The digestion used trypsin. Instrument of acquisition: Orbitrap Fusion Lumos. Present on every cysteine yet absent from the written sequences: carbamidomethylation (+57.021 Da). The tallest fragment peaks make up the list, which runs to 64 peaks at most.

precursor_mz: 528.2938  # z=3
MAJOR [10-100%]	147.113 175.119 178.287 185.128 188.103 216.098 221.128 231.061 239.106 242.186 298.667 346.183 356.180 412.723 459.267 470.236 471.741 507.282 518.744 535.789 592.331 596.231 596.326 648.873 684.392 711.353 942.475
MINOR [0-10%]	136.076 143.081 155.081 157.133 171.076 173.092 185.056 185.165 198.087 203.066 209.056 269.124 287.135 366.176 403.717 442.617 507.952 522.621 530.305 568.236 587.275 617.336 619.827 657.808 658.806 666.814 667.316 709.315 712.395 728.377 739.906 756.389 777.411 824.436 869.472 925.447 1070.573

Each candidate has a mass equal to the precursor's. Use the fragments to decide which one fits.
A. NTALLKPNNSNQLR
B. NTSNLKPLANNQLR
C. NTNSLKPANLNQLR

Best fit: A
Number of matched b and y ions: 12 for A, 4 for B and 4 for C.

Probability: 99%
Interpreted peaks: y1 at 175.119, y4 at 530.305, y5 at 617.336, y8 at 942.475, y8(2+) at 471.741, y9 at 1070.573, y9(2+) at 535.789, y10(2+) at 592.331, y11(2+) at 648.873, y12(2+) at 684.392, b2 at 216.098, b3 at 287.135, y8-NH3 at 925.447, b2-H2O at 198.087, b3-H2O at 269.124, a2 at 188.103, precursor-NH3(3+) at 522.621